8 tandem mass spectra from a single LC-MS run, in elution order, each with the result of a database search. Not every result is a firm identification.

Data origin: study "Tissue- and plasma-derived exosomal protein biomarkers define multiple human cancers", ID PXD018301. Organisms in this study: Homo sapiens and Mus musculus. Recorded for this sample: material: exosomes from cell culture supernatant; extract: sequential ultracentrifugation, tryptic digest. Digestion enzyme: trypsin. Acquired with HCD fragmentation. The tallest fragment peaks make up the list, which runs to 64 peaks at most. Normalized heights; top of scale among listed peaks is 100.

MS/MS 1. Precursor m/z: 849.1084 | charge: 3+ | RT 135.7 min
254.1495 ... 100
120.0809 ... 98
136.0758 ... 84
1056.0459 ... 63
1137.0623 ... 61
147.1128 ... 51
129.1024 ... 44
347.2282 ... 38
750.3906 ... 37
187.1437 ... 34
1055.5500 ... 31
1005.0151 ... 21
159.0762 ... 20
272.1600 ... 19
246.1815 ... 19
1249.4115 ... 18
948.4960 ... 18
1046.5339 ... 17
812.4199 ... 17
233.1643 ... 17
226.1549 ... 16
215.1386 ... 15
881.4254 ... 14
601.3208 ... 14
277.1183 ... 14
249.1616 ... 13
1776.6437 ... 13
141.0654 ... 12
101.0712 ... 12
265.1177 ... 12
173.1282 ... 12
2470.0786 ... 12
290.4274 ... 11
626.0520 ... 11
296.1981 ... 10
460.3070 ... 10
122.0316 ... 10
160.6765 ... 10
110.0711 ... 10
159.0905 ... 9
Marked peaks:
m/z 254.1495: b3-18
m/z 120.0809: Imm-F
m/z 136.0758: Imm-Y
m/z 1056.0459: y18^2+i
m/z 1137.0623: y19^2
m/z 147.1128: y1
m/z 129.1024: y1-18
m/z 347.2282: y3
m/z 187.1437: internal TI-28
m/z 1055.5500: y18^2
m/z 1005.0151: y17^2
m/z 159.0762: b2
m/z 272.1600: b3
m/z 246.1815: y2
m/z 1046.5339: y18-18^2
m/z 215.1386: internal TI
m/z 277.1183: internal EF
m/z 141.0654: b2-18
m/z 265.1177: internal YT
m/z 460.3070: y4
Peptide call: GTIYTNAEIDREFANLFELTVK isolated at M+1, 90%
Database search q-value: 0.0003

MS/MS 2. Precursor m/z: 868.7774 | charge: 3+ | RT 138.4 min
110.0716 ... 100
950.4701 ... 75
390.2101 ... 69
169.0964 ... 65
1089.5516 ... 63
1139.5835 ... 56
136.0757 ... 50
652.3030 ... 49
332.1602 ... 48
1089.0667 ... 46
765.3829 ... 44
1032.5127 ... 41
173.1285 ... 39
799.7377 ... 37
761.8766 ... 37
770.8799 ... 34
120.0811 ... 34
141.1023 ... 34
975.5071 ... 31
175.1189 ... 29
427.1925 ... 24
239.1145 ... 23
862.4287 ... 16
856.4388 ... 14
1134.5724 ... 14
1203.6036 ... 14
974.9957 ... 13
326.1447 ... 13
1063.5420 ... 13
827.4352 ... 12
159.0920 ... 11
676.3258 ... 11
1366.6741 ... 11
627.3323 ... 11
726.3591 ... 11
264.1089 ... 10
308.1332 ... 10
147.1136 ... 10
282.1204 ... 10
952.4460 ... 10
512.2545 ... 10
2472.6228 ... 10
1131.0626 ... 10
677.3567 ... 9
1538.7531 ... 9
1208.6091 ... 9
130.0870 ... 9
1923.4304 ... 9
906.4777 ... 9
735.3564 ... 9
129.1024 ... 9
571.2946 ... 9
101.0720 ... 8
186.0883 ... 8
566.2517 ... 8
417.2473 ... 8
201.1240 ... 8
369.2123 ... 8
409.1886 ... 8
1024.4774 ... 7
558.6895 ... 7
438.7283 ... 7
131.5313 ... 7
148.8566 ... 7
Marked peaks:
m/z 110.0716: Imm-H
m/z 950.4701: y8
m/z 390.2101: y3
m/z 1139.5835: y20^2
m/z 652.3030: y5
m/z 1089.0667: y19^2
m/z 765.3829: y6
m/z 1032.5127: y18^2
m/z 173.1285: internal LS-28
m/z 761.8766: b14-18^2
m/z 770.8799: b14^2
m/z 120.0811: Imm-F
m/z 175.1189: y1
m/z 427.1925: b4
m/z 239.1145: internal TH
m/z 862.4287: p-18^3
m/z 1134.5724: y10
m/z 974.9957: y17^2
m/z 326.1447: b3
m/z 1063.5420: y9
m/z 827.4352: b15^2
m/z 627.3323: b11^2
m/z 726.3591: b13-18^2
m/z 308.1332: b3-18
m/z 1131.0626: y20-17^2
m/z 735.3564: b13^2
m/z 101.0720: Imm-Q
m/z 186.0883: internal GQ
m/z 201.1240: internal LS
m/z 409.1886: b4-18
Peptide call: STHTLDLSRELSEALGQIFDSQR isolated at M+1, 99%
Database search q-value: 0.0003

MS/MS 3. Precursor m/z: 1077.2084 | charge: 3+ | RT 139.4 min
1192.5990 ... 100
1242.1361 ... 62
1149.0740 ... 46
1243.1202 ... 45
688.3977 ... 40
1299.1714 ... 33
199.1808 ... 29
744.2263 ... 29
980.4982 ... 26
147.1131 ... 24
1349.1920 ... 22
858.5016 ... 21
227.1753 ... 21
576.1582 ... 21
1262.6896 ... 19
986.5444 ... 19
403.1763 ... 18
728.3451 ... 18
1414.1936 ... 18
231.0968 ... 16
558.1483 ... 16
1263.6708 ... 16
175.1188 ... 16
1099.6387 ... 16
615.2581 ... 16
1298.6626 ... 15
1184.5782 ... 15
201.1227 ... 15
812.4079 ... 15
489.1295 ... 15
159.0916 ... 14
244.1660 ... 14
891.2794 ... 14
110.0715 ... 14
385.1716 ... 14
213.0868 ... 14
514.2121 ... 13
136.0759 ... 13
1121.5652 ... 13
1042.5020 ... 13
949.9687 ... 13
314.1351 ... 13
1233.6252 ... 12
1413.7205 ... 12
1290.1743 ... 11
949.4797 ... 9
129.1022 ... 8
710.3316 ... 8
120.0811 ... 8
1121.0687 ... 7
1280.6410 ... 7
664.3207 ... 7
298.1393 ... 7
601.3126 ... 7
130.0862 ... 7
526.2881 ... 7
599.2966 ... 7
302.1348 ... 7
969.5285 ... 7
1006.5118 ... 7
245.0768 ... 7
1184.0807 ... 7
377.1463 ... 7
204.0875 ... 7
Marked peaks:
m/z 1192.5990: y21^2
m/z 1242.1361: y22^2
m/z 1149.0740: y20^2
m/z 1299.1714: y23^2+i
m/z 199.1808: internal LI-28
m/z 1349.1920: y24^2
m/z 227.1753: internal LI
m/z 403.1763: b4
m/z 728.3451: y5
m/z 231.0968: internal TE
m/z 175.1188: y1
m/z 615.2581: b6-18
m/z 1298.6626: y23^2
m/z 1184.5782: y21-17^2+i
m/z 201.1227: internal VT
m/z 385.1716: b4-18
m/z 213.0868: internal TE-18
m/z 514.2121: b5-18
m/z 136.0759: Imm-Y
m/z 1042.5020: y8
m/z 1233.6252: y22-17^2
m/z 1413.7205: y25^2
m/z 1290.1743: y23-17^2
m/z 949.4797: y16^2
m/z 710.3316: y5-18
m/z 120.0811: Imm-F
m/z 664.3207: y11^2
m/z 599.2966: y4
m/z 302.1348: b3
m/z 1184.0807: y21-17^2
Peptide call: SDVTETLVSGTQLSQLIEGLDRGTEYNFR isolated at M+1, 90%
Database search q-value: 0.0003

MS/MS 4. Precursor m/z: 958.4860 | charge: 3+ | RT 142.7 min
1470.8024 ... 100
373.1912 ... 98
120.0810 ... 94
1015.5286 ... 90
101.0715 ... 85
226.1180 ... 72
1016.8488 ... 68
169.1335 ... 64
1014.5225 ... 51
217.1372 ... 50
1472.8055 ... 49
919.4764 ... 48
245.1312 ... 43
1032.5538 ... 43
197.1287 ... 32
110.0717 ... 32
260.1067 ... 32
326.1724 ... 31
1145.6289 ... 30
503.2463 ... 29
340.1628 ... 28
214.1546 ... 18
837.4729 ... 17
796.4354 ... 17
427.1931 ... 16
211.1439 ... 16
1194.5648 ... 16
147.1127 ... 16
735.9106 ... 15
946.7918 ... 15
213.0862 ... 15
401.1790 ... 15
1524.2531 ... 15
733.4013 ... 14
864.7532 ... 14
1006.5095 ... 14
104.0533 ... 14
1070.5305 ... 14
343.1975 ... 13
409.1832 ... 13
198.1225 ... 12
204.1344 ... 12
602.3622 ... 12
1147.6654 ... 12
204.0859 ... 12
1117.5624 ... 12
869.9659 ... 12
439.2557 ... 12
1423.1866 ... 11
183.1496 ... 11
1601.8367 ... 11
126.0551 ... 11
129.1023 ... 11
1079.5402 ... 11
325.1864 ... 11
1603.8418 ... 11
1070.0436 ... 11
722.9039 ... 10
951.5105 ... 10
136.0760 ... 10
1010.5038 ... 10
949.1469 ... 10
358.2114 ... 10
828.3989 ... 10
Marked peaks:
m/z 1470.8024: y12
m/z 373.1912: b3
m/z 1015.5286: y8-17
m/z 101.0715: Imm-Q
m/z 1014.5225: y17^2
m/z 217.1372: a2
m/z 919.4764: y7
m/z 245.1312: b2
m/z 1032.5538: y8
m/z 326.1724: internal PDI
m/z 1145.6289: y9
m/z 340.1628: internal PQN
m/z 427.1931: internal PQNS
m/z 147.1127: y1
m/z 735.9106: y12^2
m/z 733.4013: y6
m/z 104.0533: Imm-M
m/z 1070.5305: b9
m/z 343.1975: internal QLT
m/z 602.3622: y5
m/z 439.2557: internal PDII
m/z 1601.8367: y13
m/z 129.1023: y1-18
m/z 325.1864: internal QLT-18
m/z 1070.0436: y18-18^2
Peptide call: LMQLTEEPQNSMPDIIIWMIRGEK isolated at M+1, 98%
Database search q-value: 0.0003

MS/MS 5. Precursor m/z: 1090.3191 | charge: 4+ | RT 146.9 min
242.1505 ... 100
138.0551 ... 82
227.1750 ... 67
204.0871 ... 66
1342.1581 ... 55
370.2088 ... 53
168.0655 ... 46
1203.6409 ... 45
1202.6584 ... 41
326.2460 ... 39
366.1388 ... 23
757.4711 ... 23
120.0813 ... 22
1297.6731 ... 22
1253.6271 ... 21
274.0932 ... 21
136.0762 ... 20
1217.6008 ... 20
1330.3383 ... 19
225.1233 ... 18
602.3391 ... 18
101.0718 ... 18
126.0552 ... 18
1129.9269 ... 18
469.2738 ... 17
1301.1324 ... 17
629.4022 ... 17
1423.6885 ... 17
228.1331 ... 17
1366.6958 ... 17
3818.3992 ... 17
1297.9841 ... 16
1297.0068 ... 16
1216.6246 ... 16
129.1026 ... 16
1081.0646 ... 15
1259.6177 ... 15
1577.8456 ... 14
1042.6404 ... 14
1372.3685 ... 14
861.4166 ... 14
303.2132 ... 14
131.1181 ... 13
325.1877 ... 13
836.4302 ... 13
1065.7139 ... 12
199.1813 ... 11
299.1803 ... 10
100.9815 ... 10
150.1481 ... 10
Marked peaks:
m/z 242.1505: b2
m/z 370.2088: b3
m/z 1202.6584: y10
m/z 757.4711: y6
m/z 120.0813: Imm-F
m/z 225.1233: b2-17
m/z 101.0718: Imm-Q
m/z 469.2738: b4
m/z 629.4022: y5
m/z 129.1026: y1-18
m/z 1042.6404: y9
m/z 1372.3685: y35^3
m/z 303.2132: y2
Peptide call: LQQVLQMESHIQSTSDRIQFN[Deamidated]DLQSLLC[Carbamidomethyl]ATLQNVLRK isolated at M+2, 20% or LQQVLQMESHIQSTSDRIQFNDLQSLLC[Carbamidomethyl]ATLQNVLRK isolated at M+3, 15% or LQQVLQ[Deamidated]MESHIQSTSDRIQFNDLQSLLC[Carbamidomethyl]ATLQNVLRK isolated at M+2, 5% or LQQVLQMESHIQ[Deamidated]STSDRIQFNDLQSLLC[Carbamidomethyl]ATLQNVLRK isolated at M+2, 5% or other, 55%
Either deamidation, or the instrument picked a heavier isotope.

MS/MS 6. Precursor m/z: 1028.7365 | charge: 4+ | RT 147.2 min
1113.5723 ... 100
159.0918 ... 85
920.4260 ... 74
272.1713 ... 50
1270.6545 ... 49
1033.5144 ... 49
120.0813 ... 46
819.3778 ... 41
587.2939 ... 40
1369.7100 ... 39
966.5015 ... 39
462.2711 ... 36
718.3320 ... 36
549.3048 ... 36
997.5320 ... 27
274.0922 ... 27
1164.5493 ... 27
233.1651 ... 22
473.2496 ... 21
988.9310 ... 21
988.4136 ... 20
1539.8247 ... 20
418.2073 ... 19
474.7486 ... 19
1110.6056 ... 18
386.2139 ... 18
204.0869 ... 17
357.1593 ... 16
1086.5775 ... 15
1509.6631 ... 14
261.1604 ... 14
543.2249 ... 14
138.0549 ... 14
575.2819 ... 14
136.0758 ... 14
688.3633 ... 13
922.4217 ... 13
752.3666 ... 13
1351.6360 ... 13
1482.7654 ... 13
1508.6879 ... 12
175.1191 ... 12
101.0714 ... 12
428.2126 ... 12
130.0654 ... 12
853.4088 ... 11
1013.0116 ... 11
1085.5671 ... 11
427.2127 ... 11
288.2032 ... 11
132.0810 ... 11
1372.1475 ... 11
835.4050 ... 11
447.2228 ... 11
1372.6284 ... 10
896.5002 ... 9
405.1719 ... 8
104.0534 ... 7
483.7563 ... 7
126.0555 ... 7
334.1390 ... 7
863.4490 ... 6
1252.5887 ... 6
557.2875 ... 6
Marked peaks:
m/z 1113.5723: b9
m/z 159.0918: Imm-W
m/z 120.0813: Imm-F
m/z 966.5015: b8
m/z 418.2073: b7-18^2
m/z 474.7486: b8-18^2
m/z 752.3666: b6
m/z 428.2126: y4-17
m/z 853.4088: b7
m/z 427.2127: b7^2
m/z 835.4050: b7-18
m/z 104.0534: Imm-M
m/z 483.7563: b8^2
m/z 557.2875: b9^2
Peptide call: RHEDTLTLFPMRGESVTVTMDN[Deamidated]VGTWMLTTMNSNPK isolated at M+1, 20% or RHEDTLTLFPMRGESVTVTMDNVGTWMLTTMN[Deamidated]SNPK isolated at M+1, 20% or RHEDTLTLFPMRGESVTVTMDNVGTWMLTTMNSN[Deamidated]PK isolated at M+1, 5% or other, 55%

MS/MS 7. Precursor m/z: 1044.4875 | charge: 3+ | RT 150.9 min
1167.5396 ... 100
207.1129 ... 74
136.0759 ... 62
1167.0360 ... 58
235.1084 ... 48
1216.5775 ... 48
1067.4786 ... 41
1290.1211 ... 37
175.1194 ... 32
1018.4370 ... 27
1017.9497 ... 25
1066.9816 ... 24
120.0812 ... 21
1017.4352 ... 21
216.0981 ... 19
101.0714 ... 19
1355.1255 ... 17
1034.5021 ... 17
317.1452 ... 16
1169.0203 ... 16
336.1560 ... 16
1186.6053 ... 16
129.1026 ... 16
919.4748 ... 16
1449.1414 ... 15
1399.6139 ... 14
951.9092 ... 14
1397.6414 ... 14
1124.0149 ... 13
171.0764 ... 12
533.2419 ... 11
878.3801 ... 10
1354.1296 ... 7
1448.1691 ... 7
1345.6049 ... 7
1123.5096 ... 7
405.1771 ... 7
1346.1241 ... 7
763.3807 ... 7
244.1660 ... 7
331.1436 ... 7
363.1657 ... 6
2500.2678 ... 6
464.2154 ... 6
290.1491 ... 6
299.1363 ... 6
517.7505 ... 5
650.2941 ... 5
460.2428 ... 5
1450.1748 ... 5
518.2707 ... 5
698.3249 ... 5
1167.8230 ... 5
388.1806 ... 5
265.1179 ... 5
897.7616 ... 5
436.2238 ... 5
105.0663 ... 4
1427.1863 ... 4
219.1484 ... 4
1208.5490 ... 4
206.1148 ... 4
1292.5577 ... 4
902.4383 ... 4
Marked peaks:
m/z 1167.5396: y19^2+i
m/z 207.1129: a2
m/z 136.0759: Imm-Y
m/z 1167.0360: y19^2
m/z 235.1084: b2
m/z 1216.5775: y20^2
m/z 1067.4786: y17^2+i
m/z 1290.1211: y21^2
m/z 175.1194: y1
m/z 1066.9816: y17^2
m/z 120.0812: Imm-F
m/z 1017.4352: y16^2
m/z 216.0981: internal SQ
m/z 101.0714: Imm-Q
m/z 1034.5021: y8
m/z 317.1452: internal TSQ
m/z 336.1560: b3
m/z 919.4748: y7
m/z 951.9092: y15^2
m/z 1397.6414: y23^2
m/z 1124.0149: y18^2+i
m/z 533.2419: b5-18
m/z 878.3801: y14^2
m/z 1354.1296: y22^2
m/z 1448.1691: y24^2
m/z 1345.6049: y22-17^2
m/z 1123.5096: y18^2
m/z 405.1771: b4-18
m/z 763.3807: y6
m/z 363.1657: internal SQF
m/z 464.2154: internal TSQF
m/z 299.1363: internal TSQ-18
m/z 517.7505: y8^2
m/z 650.2941: y5
m/z 460.2428: y7^2
m/z 698.3249: b6
m/z 265.1179: internal YT
m/z 1292.5577: y10-17
m/z 902.4383: y7-17
Peptide call: AYTSQFVSLVMFALMMC[Carbamidomethyl]DDRISMQER isolated at M+2, 99%
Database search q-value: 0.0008

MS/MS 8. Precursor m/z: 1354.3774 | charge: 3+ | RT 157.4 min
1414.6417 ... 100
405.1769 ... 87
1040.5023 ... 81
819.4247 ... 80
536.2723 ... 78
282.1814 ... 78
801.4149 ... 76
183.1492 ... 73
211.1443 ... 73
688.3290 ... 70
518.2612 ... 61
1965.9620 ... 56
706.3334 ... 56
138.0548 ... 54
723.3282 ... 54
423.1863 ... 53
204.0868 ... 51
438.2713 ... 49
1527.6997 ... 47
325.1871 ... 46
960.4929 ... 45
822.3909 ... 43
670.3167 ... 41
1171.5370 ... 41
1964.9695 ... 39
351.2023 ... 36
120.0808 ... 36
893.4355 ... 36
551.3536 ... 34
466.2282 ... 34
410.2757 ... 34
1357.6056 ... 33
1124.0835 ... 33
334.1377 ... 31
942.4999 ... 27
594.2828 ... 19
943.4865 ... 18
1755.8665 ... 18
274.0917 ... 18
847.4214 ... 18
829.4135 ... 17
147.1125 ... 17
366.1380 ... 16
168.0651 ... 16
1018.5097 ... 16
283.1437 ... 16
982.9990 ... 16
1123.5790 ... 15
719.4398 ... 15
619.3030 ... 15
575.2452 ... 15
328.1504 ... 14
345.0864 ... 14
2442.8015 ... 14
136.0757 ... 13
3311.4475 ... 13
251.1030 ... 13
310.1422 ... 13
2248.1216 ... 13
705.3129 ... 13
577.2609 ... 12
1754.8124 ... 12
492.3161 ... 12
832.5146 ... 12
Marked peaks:
m/z 1414.6417: y12
m/z 405.1769: b4-18
m/z 1040.5023: y9
m/z 819.4247: b8-18
m/z 536.2723: b5
m/z 282.1814: internal PLA
m/z 183.1492: internal LP-28
m/z 211.1443: internal LP
m/z 518.2612: b5-18
m/z 1965.9620: y18+i
m/z 706.3334: b7-18
m/z 723.3282: y6
m/z 423.1863: b4
m/z 438.2713: internal PIGGI
m/z 1527.6997: y13
m/z 325.1871: internal PIGG
m/z 822.3909: y7
m/z 670.3167: y11-18^2
m/z 1171.5370: y10
m/z 1964.9695: y18
m/z 351.2023: y3
m/z 120.0808: Imm-F
m/z 893.4355: y8
m/z 551.3536: internal PIGGII
m/z 466.2282: y4
m/z 1357.6056: y11
m/z 1124.0835: y21^2+i
m/z 334.1377: b3-18
m/z 594.2828: y5
m/z 147.1125: y1
m/z 1018.5097: y19^2
m/z 982.9990: y18^2
m/z 1123.5790: y21^2
m/z 136.0757: Imm-Y
m/z 251.1030: b2
m/z 705.3129: y6-18
m/z 577.2609: y5-17
m/z 492.3161: internal PLAPI
Peptide call: SYTAISTIP[Oxidation]ETVGYSLLPLAPIGGIIGWMFAVEQDGFK isolated at M+3, 85% or SYTAISTIPETVGYSLLP[Oxidation]LAPIGGIIGWMFAVEQDGFK isolated at M+3, 5%
Too few site-determining ions to place the modification firmly.